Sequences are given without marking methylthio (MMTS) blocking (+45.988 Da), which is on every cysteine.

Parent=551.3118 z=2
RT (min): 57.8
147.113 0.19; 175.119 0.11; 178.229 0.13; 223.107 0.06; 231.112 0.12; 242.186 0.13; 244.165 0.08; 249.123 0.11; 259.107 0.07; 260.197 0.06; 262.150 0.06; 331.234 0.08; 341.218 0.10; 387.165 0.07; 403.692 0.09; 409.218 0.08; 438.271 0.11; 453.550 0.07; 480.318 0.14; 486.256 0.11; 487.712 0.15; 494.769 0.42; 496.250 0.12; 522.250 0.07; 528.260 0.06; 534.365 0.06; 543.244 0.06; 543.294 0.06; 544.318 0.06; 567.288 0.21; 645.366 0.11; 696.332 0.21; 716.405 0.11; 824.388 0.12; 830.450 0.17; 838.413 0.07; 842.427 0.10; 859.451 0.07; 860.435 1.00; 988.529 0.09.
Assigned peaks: y8+ at 860.44; y9++ at 494.77; y1+ at 147.11; b2+ at 242.19; y9-NH3++ at 486.26; b8+ at 842.43; y9+ at 988.53; y3+ at 331.23; y2+ at 260.20
Candidate peptides:
1. LKGDDLQ[Deamidated]AIK: 90%
Modifications: deamidation on Q7 | Calculated monoisotopic mass: 1100.6077 Da | Precursor error: +1.2 ppm | Measured neutral mass: 1100.609 Da | Residues the ladder does not order: G3-Q7

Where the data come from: Species of origin: Mus musculus. Conditions of this sample: strain: TSGFP trophoblast stem cell line; material: trophoblast stem cells; genotype: Tbl1x-3xFlag overexpression; treatment: PD0325901; dose: 3 µM; extract: anti-FLAG co-immunoprecipitation of nuclear extract, on-bead digest; method: Orbitrap Fusion Lumos. The digesting enzyme was trypsin. Fragment ions were generated by HCD.